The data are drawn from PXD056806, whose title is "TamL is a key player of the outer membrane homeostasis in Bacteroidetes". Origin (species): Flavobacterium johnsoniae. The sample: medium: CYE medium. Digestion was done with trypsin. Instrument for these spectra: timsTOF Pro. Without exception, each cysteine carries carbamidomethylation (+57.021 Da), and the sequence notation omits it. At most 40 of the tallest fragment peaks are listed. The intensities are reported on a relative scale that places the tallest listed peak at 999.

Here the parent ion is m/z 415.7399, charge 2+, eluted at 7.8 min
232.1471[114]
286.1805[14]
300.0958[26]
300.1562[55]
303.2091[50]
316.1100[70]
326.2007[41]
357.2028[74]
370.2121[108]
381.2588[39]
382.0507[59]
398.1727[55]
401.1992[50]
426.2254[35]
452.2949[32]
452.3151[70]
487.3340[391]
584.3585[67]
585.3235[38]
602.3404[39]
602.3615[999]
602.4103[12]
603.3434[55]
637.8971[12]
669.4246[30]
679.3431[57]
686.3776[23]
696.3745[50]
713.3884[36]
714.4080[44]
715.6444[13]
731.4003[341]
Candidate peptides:
1) VEDALKR - favoured, 75%
Measured neutral mass: 829.465 Da
Identified fragments: 300.1562 -> internal DAL, 303.2091 -> y2, 357.2028 -> y6-H2O 2+, 487.3340 -> y4, 584.3585 -> y5-H2O, 602.3615 -> y5, 713.3884 -> y6-H2O, 731.4003 -> y6